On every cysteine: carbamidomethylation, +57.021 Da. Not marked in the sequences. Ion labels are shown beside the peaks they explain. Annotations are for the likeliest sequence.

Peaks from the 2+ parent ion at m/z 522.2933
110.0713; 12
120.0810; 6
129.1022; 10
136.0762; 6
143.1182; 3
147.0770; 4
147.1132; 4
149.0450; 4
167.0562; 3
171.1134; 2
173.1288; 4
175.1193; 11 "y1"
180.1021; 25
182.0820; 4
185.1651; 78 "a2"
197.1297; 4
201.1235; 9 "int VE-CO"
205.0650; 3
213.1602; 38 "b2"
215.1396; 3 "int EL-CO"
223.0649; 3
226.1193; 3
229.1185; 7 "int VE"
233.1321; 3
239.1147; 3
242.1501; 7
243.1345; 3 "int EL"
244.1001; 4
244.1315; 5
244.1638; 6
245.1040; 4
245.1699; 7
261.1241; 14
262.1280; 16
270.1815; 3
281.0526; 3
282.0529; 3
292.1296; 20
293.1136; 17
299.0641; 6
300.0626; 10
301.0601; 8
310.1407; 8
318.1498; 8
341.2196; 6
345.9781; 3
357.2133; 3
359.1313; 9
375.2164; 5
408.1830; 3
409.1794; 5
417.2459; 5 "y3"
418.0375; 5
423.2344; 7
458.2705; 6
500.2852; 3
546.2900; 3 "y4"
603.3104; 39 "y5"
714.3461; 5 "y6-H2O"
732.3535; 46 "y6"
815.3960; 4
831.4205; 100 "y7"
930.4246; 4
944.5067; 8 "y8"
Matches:
1. VIVEGELER	99%
Modifications: none | Mass error: +5.9 ppm

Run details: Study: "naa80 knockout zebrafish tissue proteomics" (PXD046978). The sample is from Danio rerio. Tissue lysis in NP-40 buffer, reduction/alkylation, protein aggregation capture on magnetic beads, trypsin/LysC digestion, C18 desalting; nanoLC 50 cm C18, 195 min gradient, Orbitrap Exploris 480 DDA Top15 HCD. The sample: material: gut; genotype: wild type. Digestion of the proteins employed trypsin. Run on Orbitrap Exploris 480, fragmented with HCD.